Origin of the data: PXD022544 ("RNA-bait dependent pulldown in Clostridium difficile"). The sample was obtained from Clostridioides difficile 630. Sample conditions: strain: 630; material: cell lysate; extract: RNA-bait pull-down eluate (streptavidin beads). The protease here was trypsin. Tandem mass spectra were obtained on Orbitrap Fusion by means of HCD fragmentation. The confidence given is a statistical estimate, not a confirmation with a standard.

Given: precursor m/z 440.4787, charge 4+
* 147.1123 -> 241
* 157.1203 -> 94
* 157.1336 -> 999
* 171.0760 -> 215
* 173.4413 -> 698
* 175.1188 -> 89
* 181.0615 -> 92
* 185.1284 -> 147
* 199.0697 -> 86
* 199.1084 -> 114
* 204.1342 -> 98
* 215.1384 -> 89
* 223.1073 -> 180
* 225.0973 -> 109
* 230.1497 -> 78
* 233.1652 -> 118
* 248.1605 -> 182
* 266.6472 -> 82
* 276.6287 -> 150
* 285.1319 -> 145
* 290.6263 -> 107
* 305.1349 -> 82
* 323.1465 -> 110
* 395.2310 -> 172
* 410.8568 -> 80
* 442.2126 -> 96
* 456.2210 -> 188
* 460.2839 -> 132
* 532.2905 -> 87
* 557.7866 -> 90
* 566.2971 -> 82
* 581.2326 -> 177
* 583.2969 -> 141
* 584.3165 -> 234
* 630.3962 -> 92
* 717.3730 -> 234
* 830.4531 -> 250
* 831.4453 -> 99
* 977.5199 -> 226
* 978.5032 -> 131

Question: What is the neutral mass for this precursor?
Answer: 1757.886 Da. Working: subtract the proton mass 1.00728 from the m/z, then multiply by 4.

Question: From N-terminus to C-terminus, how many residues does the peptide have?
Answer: Peptide length = 16 residues.

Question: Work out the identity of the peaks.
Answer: 157.1336: a2; 830.4531: y7; 147.1123: y1; 717.3730: y6; 977.5199: y8; 456.2210: b9-H2O++; 248.1605: y2; 395.2310: y3; 185.1284: b2; 285.1319: int. HF; 323.1465: int. GQH; 225.0973: int. SH; 557.7866: y9++; 532.2905: y4; 266.6472: y4++; 230.1497: y2-H2O

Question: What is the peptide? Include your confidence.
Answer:
1. ALQSGTSHFLGQHFTK, probability 99%

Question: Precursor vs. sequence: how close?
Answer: The calculated value is m/z 440.4785, and the resulting error is +0.4 ppm.